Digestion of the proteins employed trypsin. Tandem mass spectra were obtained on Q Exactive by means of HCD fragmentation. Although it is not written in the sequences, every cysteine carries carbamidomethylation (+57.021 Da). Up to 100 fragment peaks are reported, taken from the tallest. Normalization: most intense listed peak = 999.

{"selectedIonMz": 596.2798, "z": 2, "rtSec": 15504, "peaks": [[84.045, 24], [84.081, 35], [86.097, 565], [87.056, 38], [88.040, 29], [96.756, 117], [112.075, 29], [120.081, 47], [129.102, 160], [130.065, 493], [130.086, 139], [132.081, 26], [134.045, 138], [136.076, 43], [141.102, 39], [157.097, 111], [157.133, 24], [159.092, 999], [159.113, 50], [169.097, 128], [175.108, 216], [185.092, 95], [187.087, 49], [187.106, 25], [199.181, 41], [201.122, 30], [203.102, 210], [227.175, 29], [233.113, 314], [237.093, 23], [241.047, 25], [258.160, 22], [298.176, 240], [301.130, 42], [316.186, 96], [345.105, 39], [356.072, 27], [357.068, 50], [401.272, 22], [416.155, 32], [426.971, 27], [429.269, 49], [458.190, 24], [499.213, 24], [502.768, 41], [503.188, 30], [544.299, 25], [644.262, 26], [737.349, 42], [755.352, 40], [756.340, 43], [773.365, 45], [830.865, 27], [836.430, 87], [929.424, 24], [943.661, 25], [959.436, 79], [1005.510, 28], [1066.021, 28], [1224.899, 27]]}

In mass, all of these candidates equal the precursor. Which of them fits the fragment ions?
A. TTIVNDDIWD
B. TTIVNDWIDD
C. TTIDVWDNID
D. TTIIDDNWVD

D

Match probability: 99%
Peak identities: 159.092 is W immonium, 86.097 is L/I immonium, 233.113 is y2+, 298.176 is b3-H2O+, 175.108 is a2+, 203.102 is b2+, 134.045 is y1+, 316.186 is b3+, 185.092 is b2-H2O+, 959.436 is b8+, 429.269 is b4+, 773.365 is b7+, 756.340 is b7-NH3+, 301.130 is internal NW, 199.181 is internal II-CO, 755.352 is b7-H2O+, 345.105 is internal DDN, 87.056 is N immonium, 416.155 is internal DNW, 88.040 is D immonium, 227.175 is internal II, 544.299 is b5+, 458.190 is internal IDDN, 401.272 is a4+